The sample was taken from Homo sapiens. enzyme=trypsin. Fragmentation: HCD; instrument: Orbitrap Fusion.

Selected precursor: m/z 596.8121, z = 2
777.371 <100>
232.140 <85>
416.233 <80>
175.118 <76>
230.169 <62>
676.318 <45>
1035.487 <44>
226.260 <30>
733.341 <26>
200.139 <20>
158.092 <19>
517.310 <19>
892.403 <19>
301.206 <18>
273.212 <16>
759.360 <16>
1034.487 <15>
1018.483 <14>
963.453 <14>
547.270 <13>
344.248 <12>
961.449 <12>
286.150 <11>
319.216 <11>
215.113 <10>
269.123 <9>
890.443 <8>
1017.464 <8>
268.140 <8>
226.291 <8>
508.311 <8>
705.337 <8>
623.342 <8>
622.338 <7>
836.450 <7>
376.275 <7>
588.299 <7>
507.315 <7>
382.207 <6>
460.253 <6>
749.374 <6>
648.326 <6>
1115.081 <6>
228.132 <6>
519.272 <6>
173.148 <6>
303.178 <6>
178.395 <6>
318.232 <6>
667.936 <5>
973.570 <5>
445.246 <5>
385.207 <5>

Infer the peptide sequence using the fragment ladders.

The precursor is at m/z 596.8121, its charge is 2+, and its neutral mass is 1191.610 Da.

y series | from C-terminus | start H2O + H+ (19.018):
y1 175.118: +156.100 = R
y2 303.178: +128.060 = Q
y4 517.310: +214.132 = a gap (could be L/I + T, in either order)
y 892.403: +375.093 = an open gap
Last y ion to whole peptide (MH+): 300.21 = A with the terminal +229.16

b ions in order from the N-terminus, measured from a proton (1.007):
b1 301.206: +300.199 = A with the terminal +229.16
b2 416.233: +115.027 = D
b3 547.270: +131.037 = M
b4 676.318: +129.048 = E
b5 777.371: +101.053 = T
b6 890.443: +113.072 = L/I
What is left from the last b ion to MH+ less water: 284.16 = a gap (could be Q + R, in either order)

Match: (tmt)-ADMETLQR, calculated mass 1191.612 Da. Caveat: nothing in these steps tells L from I.

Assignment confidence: confident
Assignments:
m/z 158.092: y1-NH3+
m/z 175.118: y1+
m/z 230.169: whole tag
m/z 273.212: a1+
m/z 286.150: y2-NH3+
m/z 301.206: b1+
m/z 303.178: y2+
m/z 416.233: b2+
m/z 517.310: y4+
m/z 519.272: a3+
m/z 547.270: b3+
m/z 588.299: precursor-NH3++
m/z 676.318: b4+
m/z 759.360: b5-H2O+
m/z 777.371: b5+
m/z 890.443: b6+
m/z 892.403: y7+